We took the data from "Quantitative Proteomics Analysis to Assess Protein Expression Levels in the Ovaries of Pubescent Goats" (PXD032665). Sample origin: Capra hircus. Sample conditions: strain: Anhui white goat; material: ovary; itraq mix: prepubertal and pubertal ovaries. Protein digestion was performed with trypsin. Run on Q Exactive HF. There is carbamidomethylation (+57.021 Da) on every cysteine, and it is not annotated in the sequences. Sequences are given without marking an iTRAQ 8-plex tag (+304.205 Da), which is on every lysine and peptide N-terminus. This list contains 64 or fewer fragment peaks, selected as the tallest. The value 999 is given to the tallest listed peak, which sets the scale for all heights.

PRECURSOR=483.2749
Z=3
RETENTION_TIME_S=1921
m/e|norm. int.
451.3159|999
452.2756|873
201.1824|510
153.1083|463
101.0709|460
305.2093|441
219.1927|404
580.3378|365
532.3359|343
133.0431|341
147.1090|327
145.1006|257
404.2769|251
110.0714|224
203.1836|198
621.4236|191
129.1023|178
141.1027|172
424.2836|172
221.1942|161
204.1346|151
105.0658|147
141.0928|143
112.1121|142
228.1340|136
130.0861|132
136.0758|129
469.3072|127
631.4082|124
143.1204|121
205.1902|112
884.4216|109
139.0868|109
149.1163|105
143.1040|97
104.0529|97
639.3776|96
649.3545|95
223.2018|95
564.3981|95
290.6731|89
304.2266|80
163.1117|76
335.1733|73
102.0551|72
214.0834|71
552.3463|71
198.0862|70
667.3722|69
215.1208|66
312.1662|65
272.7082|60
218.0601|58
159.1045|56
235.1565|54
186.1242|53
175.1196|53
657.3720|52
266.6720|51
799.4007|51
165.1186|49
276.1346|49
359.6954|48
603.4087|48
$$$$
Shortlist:
#1 FQSCGIK, probability 0.99
PTMs: only the fixed ones; Elemental formula: C50[13C]14H106N16[15N]2O17S; Calculated mass: 1446.8114 Da; Precursor error: -5.9 ppm; Matched intensity: 40%; Backbone bonds with an ion: 6 of 6; Measured neutral mass: 1446.803 Da; Order not shown by the fragments: none
Assignments: 451.3159 -> y1 +K, 564.3981 -> y2 +I, 621.4236 -> y3 +G, 452.2756 -> b1 +F, 580.3378 -> b2 +Q, 667.3722 -> b3 +S, 884.4216 -> b5 +CG, 603.4087 -> y3-H2O, 649.3545 -> b3-H2O, 424.2836 -> a1, 552.3463 -> a2, 639.3776 -> a3, 101.0709 -> immonium Q, 133.0431 -> immonium C(cam), 305.2093 -> tag ion